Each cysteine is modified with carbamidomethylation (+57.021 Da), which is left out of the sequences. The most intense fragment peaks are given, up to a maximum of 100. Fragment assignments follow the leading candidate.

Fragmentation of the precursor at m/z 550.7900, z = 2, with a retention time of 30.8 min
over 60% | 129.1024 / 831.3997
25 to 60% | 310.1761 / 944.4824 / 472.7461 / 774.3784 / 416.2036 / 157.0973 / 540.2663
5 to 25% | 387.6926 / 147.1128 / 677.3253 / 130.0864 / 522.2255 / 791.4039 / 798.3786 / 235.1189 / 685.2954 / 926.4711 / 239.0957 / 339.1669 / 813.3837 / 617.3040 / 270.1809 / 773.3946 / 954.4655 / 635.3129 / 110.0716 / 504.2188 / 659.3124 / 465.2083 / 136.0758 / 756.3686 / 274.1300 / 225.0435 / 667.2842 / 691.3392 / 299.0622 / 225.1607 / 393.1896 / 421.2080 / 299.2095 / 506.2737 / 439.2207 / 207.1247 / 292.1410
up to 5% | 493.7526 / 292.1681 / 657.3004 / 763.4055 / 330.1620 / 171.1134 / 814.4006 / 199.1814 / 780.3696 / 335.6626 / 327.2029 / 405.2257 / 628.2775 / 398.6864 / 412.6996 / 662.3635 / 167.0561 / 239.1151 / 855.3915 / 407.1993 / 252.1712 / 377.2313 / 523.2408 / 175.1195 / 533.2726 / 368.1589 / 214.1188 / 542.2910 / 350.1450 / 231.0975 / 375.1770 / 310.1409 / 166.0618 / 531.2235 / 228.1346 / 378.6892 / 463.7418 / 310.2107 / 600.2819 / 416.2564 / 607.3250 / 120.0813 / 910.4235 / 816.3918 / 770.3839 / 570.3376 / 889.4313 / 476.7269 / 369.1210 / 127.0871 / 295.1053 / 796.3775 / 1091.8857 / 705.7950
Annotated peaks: immonium H = 110.0716 | a2 = 129.1024 | y1-NH3 = 130.0864 | immonium Y = 136.0758 | y1 = 147.1128 | b2 = 157.0973 | int(LG) = 171.1134 | int(PH-CO) = 207.1247 | int(TE) = 231.0975 | int(PH) = 235.1189 | int(HT) = 239.1151 | b3-H2O = 252.1712 | b3 = 270.1809 | int(GPH) = 292.1410 | y2-H2O = 292.1681 | a4 = 299.2095 | y2 = 310.1761 | b4 = 327.2029 | y5-H2O++ = 330.1620 | y5++ = 339.1669 | int(HTE-H2O) = 350.1450 | int(HTE) = 368.1589 | y6-H2O++ = 378.6892 | y6++ = 387.6926 | int(GPHT) = 393.1896 | int(LGPH) = 405.2257 | y7-H2O++ = 407.1993 | y7++ = 416.2036 | y3-H2O = 421.2080 | y3 = 439.2207 | y8-H2O++ = 463.7418 | int(PHTE) = 465.2083 | y8++ = 472.7461 | y4-NH3 = 523.2408 | int(HTEY) = 531.2235 | y4 = 540.2663 | y5-H2O = 659.3124 | b7 = 662.3635 | y5 = 677.3253 | y6-H2O = 756.3686 | a8 = 763.4055 | b8-H2O = 773.3946 | y6 = 774.3784 | b8 = 791.4039 | y7-H2O = 813.3837 | y7 = 831.3997 | y8-H2O = 926.4711 | y8 = 944.4824 | b9 = 954.4655
First choice: GVLGPHTEYK
Confidence: firm
Modified residues: none; Molecular formula: C50H77N13O15; Backbone bonds with an ion: 8 of 9; Source protein: Thiamine-triphosphatase (THTPA, Q9BU02); Residues: 71-80; Taxon: Homo sapiens; Precursor neutral mass: 1099.565 Da; Order taken from the database: G1-V2

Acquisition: The origin of the sample is Homo sapiens. Fragmentation was done with HCD.